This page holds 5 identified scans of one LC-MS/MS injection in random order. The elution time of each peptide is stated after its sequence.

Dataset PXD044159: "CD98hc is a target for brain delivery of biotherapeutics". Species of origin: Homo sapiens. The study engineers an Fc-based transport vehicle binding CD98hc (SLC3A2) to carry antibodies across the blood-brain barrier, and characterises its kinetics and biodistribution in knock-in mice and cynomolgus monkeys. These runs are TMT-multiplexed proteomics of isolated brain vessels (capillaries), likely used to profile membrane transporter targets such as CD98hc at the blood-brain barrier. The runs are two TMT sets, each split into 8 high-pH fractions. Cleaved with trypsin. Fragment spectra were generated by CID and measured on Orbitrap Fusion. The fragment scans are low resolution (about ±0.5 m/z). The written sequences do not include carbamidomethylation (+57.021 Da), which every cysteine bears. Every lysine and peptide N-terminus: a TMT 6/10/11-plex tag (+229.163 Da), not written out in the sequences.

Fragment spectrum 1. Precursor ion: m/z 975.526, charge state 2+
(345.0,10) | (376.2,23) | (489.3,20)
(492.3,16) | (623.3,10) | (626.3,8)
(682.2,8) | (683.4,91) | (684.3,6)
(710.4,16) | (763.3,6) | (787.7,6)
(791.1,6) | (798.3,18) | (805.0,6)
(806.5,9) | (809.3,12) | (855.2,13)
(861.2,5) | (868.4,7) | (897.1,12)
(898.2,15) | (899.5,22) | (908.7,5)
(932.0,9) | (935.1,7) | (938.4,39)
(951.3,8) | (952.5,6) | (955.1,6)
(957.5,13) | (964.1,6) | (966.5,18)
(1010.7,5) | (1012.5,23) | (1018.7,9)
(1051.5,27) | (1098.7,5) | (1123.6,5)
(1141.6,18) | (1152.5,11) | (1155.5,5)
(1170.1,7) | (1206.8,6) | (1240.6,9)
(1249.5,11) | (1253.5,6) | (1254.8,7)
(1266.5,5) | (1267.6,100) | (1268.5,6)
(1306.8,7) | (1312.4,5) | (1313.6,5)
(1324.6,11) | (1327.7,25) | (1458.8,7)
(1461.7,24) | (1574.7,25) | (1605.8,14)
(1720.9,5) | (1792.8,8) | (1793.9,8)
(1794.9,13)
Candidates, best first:
  DFMSVELTDGHIK, 99%
Interpreted peaks:
345.0 b1
376.2 y1
489.3 y2
492.3 b2
623.3 b3
626.3 y3
682.2 a4
683.4 y4
684.3 y4 isotope
710.4 b4
798.3 y5
809.3 b5
899.5 y6
938.4 b6
966.5 p-H2O++
1012.5 y7
1051.5 b7
1123.6 y8-H2O
1141.6 y8
1152.5 b8
1240.6 y9
1249.5 b9-H2O
1267.6 b9
1268.5 b9 isotope
1324.6 b10
1327.7 y10
1458.8 y11
1461.7 b11
1574.7 b12
1605.8 y12
tR = 109.7 min

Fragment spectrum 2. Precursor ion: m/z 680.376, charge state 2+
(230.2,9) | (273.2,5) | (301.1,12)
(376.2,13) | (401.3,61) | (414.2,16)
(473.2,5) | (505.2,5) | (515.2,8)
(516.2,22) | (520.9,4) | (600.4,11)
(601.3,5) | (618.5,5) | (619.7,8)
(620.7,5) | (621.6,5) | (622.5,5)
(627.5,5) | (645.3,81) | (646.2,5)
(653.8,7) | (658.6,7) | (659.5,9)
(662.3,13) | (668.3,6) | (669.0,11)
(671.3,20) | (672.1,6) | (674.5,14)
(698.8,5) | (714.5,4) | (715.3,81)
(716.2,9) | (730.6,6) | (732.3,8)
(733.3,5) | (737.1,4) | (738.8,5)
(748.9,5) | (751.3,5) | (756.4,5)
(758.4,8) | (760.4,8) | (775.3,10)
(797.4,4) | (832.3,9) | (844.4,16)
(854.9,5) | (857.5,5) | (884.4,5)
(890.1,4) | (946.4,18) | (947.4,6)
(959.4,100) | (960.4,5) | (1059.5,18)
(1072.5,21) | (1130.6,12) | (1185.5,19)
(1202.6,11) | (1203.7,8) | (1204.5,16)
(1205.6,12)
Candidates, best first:
  ALWDEDLLR, 99%
Interpreted peaks:
273.2 a1
301.1 b1
401.3 y3
414.2 b2
516.2 y4
600.4 b3
601.3 b3 isotope
645.3 y5
646.2 y5 isotope
671.3 p-H2O++
715.3 b4
716.2 b4 isotope
760.4 y6
844.4 b5
946.4 y7
947.4 y7 isotope
959.4 b6
960.4 b6 isotope
1059.5 y8
1072.5 b7
1185.5 b8
tR = 131.4 min

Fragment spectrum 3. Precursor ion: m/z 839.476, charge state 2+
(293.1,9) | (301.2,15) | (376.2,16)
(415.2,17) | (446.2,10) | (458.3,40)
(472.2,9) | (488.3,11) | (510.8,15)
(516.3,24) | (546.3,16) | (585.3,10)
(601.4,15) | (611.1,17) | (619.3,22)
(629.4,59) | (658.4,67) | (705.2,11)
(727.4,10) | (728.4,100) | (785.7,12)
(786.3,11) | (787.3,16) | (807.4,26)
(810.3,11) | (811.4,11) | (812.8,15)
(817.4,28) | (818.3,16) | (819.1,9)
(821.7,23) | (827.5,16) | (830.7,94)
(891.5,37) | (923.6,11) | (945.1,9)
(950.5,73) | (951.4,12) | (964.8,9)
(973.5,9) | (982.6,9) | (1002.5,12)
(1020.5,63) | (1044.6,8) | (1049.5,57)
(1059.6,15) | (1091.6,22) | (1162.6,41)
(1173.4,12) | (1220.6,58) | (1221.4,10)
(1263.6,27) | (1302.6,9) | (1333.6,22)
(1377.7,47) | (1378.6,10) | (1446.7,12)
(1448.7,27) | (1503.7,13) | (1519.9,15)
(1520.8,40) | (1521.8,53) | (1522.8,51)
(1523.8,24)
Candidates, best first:
  ANTLVYEAELLGR, 99%
Interpreted peaks:
301.2 b1
415.2 b2
458.3 y4
488.3 a3
516.3 b3
601.4 a4
629.4 b4
658.4 y6
728.4 b5
787.3 y7
830.7 p-H2O++
891.5 b6
950.5 y8
951.4 y8 isotope
1002.5 b7-H2O
1020.5 b7
1049.5 y9
1091.6 b8
1162.6 y10
1220.6 b9
1221.4 b9 isotope
1263.6 y11
1333.6 b10
1377.7 y12
1378.6 y12 isotope
1446.7 b11
1503.7 b12
tR = 137.0 min

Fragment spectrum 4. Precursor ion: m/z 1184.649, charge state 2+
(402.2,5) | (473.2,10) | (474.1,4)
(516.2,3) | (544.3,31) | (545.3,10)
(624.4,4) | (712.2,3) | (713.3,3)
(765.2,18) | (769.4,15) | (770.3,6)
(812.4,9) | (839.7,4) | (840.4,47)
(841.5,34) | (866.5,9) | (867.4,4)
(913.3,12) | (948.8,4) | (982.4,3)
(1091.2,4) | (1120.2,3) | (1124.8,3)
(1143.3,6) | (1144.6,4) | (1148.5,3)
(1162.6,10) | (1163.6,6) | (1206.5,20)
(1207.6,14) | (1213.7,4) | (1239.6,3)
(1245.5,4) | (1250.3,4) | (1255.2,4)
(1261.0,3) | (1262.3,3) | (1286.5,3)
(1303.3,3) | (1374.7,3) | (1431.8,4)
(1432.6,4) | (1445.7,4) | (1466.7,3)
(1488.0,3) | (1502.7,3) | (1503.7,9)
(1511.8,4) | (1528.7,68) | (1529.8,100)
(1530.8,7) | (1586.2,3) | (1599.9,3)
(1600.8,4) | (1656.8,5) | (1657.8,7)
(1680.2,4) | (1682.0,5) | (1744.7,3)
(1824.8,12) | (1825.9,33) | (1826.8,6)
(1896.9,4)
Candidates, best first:
  ATAAPAGAPPQPQDLEFTK, 99%
Interpreted peaks:
402.2 b2
473.2 b3
474.1 b3 isotope
516.2 a4
544.3 b4
545.3 b4 isotope
624.4 y3
712.2 b6
765.2 y11++
769.4 b7
770.3 b7 isotope
812.4 a8
840.4 b8
866.5 y5
867.4 y5 isotope
913.3 y15++
1144.6 b11-H2O
1162.6 b11
1163.6 b11 isotope
1206.5 y8
1207.6 y8 isotope
1431.8 y10
1432.6 y10 isotope
1502.7 b14
1511.8 y11-NH3
1528.7 y11
1599.9 y12
1656.8 y13
1744.7 b16
1824.8 y15
tR = 101.6 min

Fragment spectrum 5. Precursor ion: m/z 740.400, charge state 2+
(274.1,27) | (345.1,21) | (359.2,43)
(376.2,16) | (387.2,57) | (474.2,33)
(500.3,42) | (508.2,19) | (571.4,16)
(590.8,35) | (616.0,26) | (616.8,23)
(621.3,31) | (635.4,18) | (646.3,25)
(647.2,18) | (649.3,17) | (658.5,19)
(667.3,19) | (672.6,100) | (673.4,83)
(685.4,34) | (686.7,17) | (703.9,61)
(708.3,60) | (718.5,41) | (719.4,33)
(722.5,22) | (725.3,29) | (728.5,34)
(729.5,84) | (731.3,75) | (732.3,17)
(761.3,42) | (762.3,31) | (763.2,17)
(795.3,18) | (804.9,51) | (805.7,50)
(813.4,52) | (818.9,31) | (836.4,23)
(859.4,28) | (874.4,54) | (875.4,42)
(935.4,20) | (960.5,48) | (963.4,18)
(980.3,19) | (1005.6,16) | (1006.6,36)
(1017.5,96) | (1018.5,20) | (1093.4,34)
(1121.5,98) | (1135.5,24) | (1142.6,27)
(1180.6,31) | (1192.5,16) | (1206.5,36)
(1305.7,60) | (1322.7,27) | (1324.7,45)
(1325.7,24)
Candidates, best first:
  DYLSVAQDALR, 90%
Interpreted peaks:
345.1 b1
359.2 y3
474.2 y4
508.2 b2
621.3 b3
673.4 y6
708.3 b4
731.3 p-H2O++
859.4 y8
1006.6 b7
1121.5 b8
1135.5 y10
1192.5 b9
1305.7 b10
tR = 111.2 min